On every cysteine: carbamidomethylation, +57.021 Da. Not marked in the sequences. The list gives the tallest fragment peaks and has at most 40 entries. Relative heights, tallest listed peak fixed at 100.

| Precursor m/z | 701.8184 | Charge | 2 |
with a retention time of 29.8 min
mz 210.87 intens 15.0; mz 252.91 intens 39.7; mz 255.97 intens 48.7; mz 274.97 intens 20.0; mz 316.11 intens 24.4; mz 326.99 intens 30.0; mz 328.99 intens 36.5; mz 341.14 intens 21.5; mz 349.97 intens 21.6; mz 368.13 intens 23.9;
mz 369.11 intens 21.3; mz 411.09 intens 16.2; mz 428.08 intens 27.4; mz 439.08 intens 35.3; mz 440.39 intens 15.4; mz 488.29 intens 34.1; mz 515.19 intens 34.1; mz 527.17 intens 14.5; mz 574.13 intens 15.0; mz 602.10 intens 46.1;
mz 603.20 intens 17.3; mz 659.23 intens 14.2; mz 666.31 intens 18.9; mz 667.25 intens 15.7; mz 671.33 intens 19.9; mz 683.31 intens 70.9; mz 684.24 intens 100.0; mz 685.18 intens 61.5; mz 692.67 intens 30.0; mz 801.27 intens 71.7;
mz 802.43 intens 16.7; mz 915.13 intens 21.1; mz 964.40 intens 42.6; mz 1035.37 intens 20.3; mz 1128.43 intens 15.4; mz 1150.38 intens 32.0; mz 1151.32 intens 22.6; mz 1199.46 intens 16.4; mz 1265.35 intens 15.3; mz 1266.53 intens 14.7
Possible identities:
1. HDDAYTPDNVAGK (prob. 99%)
Modifications: none
Explained intensity: 51%
Bond coverage: 9 of 12
From protein: UPF0313 protein YgiQ (ygiQ, Q8XBS7)
Location: 123-135
Stretches of unproven order: T6-D8, G12-K13
Assignments: {"b2": 252.91, "y3": 274.97, "b3-H2O": 349.97, "b3": 368.13, "a4": 411.09, "b4": 439.08, "y5": 488.29, "b9^2+": 515.19, "a5": 574.13, "b5": 602.10, "prec-H2O^2+": 692.67, "y8": 801.27, "y8 13C": 802.43, "b8": 915.13, "y9": 964.40, "y10": 1035.37, "b10": 1128.43, "y11": 1150.38, "y11 13C": 1151.32, "b11": 1199.46, "y12": 1265.35, "y12 13C": 1266.53}

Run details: This sample is of Escherichia coli origin. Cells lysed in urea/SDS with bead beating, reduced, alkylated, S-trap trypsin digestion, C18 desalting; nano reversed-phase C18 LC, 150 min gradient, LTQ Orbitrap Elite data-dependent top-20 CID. Experimental condition: material: cells. Digested with trypsin. Fragment spectra were generated by CID and measured on LTQ Orbitrap Elite. Fragment tolerance: 0.5 m/z.